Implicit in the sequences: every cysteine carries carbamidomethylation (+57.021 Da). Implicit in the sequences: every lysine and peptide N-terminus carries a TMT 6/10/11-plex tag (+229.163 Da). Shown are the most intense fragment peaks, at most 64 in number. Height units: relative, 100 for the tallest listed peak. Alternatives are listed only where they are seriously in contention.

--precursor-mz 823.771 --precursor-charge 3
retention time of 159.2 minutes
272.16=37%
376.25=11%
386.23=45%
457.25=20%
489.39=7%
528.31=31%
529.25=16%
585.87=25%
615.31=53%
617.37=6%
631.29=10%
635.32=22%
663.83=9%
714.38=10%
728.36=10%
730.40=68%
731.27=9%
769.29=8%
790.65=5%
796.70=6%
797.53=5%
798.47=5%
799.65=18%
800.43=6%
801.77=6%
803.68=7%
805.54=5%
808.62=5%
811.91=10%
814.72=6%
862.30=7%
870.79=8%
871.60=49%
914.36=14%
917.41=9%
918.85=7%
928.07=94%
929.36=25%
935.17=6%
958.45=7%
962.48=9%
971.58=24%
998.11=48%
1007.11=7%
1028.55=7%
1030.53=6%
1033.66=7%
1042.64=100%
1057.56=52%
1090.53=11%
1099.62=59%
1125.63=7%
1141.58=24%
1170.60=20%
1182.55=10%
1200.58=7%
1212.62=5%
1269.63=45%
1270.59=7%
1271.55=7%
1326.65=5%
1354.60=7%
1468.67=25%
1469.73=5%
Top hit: NASEVPMVLVGTQDAISAANPR
Reliability: 99%
Other contenders: none
Modifications: only the fixed ones
Molecular formula: C102[13C]4H178N29[15N]O35S
Share of listed intensity explained: 77%
Bond coverage: 15 of 21
Protein match: Arf-GAP with GTPase, ANK repeat and PH domain-containing protein 3 (AGAP3, Q96P47)
Position in protein: 187-208
Taxon: Homo sapiens
Measured neutral mass: 2468.291 Da
Order not shown by the fragments: N1-E4, P6-M7, D14-A15, P21-R22
Fragment ions: 272.16 -> y2 | 386.23 -> y3 | 457.25 -> y4 | 528.31 -> y5 | 585.87 -> b9^2 | 615.31 -> y6 | 631.29 -> b4 | 635.32 -> b10^2 | 663.83 -> b11^2 | 714.38 -> b12^2 | 728.36 -> y7 | 730.40 -> b5 | 731.27 -> b5 iso1 | 871.60 -> b15^2 | 914.36 -> y9 | 928.07 -> b16^2 | 958.45 -> b7 | 962.48 -> b17-H2O^2 | 971.58 -> b17^2 | 998.11 -> b18-H2O^2 | 1007.11 -> b18^2 | 1033.66 -> b19-H2O^2 | 1042.64 -> b19^2 or y10 | 1057.56 -> b8 | 1090.53 -> b20-H2O^2 | 1099.62 -> b20^2 | 1125.63 -> y11-H2O | 1170.60 -> b9 | 1182.55 -> y12-H2O | 1200.58 -> y12 | 1269.63 -> b10 | 1270.59 -> b10 iso1 | 1326.65 -> b11

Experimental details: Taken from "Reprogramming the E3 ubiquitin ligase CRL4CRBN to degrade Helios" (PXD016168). Derived from Homo sapiens. Sample conditions: run type: fraction series; strain: Jurkat; material: cells; health: T-cell acute lymphoblastic leukemia cell line; time: 4 hours; tmt channels: vehicle (DMSO) x3, ALV1 1 µM, ALV2 1 µM; fraction: 1. The digestion used trypsin. Fragmentation: CID; instrument: Orbitrap Fusion Lumos. Expect fragment mass errors of up to 0.5 m/z.